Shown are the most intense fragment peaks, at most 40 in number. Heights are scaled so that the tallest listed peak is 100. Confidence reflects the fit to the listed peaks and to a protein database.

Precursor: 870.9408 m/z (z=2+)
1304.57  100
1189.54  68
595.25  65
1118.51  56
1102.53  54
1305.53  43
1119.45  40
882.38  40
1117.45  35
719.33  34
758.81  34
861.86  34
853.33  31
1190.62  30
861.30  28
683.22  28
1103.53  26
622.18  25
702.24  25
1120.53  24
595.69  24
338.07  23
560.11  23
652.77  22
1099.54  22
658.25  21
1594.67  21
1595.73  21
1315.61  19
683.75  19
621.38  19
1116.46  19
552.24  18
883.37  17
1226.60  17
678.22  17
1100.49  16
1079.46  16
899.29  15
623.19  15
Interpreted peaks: 719.33: y6; 882.38: y7; 1102.53: y9; 1189.54: y10; 595.25: y10++; 1304.57: y11; 652.77: y11++; 758.81: y13++; 338.07: b3; 552.24: b5; 1594.67: b14; 621.38: b6-H2O; 622.18: b6-NH3; 678.22: b7-H2O; 702.24: y12++ or y6-NH3; 861.86: p-H2O++; 883.37: y7 iso1; 1103.53: y9 iso1; 1190.62: y10 iso1; 1305.53: y11 iso1; 1595.73: b14 iso1
Rank 1: (-17.03)-QILVDSGYYSEDKLK
Posterior probability: 99%
PTMs: cyclisation to pyroglutamate on the N-terminus | Share of listed intensity explained: 61% | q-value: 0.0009 | Measured neutral mass: 1739.867 Da | Residues the ladder does not order: Q1-I2, G7-Y8, S10-L14

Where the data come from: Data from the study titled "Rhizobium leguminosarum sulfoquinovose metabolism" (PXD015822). The sample comes from Rhizobium cf. leguminosarum. Sample conditions: material: whole cell lysate; treatment: sulfoquinovose. The protease here was trypsin. Peptides were fragmented with CID and the spectra were recorded on LTQ Orbitrap Elite. Low-resolution MS/MS; allow 0.5 m/z on fragment masses.